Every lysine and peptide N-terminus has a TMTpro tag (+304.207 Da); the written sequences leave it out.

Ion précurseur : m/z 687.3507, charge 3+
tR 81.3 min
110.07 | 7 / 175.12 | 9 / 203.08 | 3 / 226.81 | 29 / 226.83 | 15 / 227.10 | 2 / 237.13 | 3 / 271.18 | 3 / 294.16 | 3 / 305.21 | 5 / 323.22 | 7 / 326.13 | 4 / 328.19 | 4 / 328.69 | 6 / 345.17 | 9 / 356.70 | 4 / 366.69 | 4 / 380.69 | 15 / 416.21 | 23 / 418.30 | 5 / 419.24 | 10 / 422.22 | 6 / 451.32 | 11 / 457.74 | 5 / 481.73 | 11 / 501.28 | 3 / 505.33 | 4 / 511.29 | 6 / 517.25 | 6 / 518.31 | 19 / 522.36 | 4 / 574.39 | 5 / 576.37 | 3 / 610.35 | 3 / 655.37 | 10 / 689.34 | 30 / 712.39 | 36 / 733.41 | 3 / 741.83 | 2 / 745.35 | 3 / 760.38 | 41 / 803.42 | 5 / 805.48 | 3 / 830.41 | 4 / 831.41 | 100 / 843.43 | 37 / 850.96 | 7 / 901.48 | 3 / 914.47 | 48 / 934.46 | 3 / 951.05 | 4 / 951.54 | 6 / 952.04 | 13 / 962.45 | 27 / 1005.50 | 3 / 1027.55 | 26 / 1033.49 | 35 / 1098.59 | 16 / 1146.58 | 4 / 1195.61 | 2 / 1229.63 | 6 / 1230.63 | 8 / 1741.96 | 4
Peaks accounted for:
m/z 175.12: y1+ +R
m/z 419.24: y3+ +ML
m/z 518.31: y4+ +V
m/z 655.37: y5+ +H
m/z 328.19: y5++
m/z 712.39: y6+ +G
m/z 356.70: y6++
m/z 843.43: y7+ +M
m/z 422.22: y7++
m/z 914.47: y8+ +A
m/z 457.74: y8++
m/z 1027.55: y9+ +L
m/z 1098.59: y10+ +A
m/z 1229.63: y11+ +M
m/z 689.34: b4+
m/z 760.38: b5+ +A
m/z 831.41: b6+ +A
m/z 962.45: b7+ +M
m/z 1033.49: b8+ +A
m/z 1146.58: b9+ +L
m/z 271.18: y2-NH3+
m/z 501.28: y4-NH3+
m/z 934.46: b16-H2O++
m/z 803.42: a6+
m/z 1005.50: a8+
m/z 203.08: internal AM
m/z 237.13: internal HV
m/z 294.16: internal GHV
m/z 326.13: internal MGH
m/z 110.07: H immonium
m/z 305.21: whole tag
m/z 1230.63: y11+ isotope
Hits:
1. Q[Ammonia-loss]GTDAAMALAMGHVMLR [0.70]
2. anything else [0.30]
Observed mass: 2059.030 Da

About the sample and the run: The proteins underwent trypsin digestion. The experiment used Orbitrap Fusion Lumos as its mass spectrometer.